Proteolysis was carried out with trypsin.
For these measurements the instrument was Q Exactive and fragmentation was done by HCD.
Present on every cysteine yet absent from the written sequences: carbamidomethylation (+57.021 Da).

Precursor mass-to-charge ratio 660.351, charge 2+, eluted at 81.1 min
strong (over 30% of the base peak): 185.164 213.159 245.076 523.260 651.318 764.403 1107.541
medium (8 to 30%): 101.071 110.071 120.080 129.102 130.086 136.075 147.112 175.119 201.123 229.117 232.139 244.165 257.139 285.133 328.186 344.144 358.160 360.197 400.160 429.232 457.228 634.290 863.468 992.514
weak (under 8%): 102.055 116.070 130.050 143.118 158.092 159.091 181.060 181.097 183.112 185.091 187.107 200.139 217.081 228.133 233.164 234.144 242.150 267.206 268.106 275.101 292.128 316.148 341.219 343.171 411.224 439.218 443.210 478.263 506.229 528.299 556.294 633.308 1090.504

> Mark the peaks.
101.071 = imm Q, 102.055 = imm E, 136.075 = imm Y, 158.092 = y1-NH3, 175.119 = y1, 185.164 = a2, 201.123 = int. LD-CO, 213.159 = b2, 217.081 = int. DE-CO, 229.117 = int. LD, 232.139 = y2, 242.150 = int. LQ, 245.076 = int. DE, 292.128 = int. QY, 328.186 = b3, 341.219 = int. VLQ, 343.171 = y3-NH3, 344.144 = int. DEV, 358.160 = int. LDE, 360.197 = y3, 429.232 = a4, 439.218 = b4-H2O, 457.228 = b4, 506.229 = y4-NH3, 523.260 = y4, 528.299 = a5, 556.294 = b5, 634.290 = y5-NH3, 651.318 = y5, 764.403 = y6, 863.468 = y7, 992.514 = y8, 1090.504 = y9-NH3, 1107.541 = y9

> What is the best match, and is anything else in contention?
VLDEVLQYQGR (99%)

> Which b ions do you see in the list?
b2, b3, b4 and b5.

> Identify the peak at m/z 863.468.
At m/z 863.468 the ion is y7, which denotes the last 7 residues (VLQYQGR), charge 1+.

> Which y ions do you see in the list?
y1, y2, y3, y4, y5, y6, y7, y8 and y9.